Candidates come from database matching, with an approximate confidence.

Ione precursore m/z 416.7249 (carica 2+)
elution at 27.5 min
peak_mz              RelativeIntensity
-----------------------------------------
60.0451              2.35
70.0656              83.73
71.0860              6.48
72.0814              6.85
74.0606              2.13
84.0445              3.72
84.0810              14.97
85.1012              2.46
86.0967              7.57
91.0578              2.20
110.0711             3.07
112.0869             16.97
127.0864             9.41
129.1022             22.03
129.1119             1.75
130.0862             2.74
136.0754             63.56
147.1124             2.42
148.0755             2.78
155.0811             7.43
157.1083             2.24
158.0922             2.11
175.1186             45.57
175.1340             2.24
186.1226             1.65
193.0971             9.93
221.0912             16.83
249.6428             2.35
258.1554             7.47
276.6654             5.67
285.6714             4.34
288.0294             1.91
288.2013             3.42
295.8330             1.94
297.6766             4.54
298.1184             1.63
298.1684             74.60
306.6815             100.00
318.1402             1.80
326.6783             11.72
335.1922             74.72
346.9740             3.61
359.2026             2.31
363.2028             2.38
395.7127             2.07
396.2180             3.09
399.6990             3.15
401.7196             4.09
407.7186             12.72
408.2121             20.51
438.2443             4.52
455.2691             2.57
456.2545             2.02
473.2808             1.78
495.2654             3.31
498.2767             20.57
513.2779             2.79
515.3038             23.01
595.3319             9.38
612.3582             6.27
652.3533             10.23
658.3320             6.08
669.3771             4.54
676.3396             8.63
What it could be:
#1 YGPPSRR | 75%
Interpreted peaks:
  175.1186 y1
  515.3038 y4
  258.1554 y4^2
  612.3582 y5
  306.6815 y5^2
  669.3771 y6
  335.1922 y6^2
  221.0912 b2
  318.1402 b3
  658.3320 b6
  157.1083 y1-H2O
  158.0922 y1-NH3
  498.2767 y4-NH3
  249.6428 y4-NH3^2
  595.3319 y5-NH3
  297.6766 y5-H2O^2
  298.1684 y5-NH3^2
  652.3533 y6-NH3
  326.6783 y6-NH3^2
  193.0971 a2
  407.7186 precursor-H2O^2
  408.2121 precursor-NH3^2
  127.0864 internal-GP-CO
  155.0811 internal-GP
  438.2443 internal-PPSR
  60.0451 imm(S)
  70.0656 imm(P)
  112.0869 imm(R-NH3)
  129.1119 imm(R)
  136.0754 imm(Y)

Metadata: Species in the dataset: Homo sapiens and Mus musculus. Digestion: trypsin. Recorded on Q Exactive.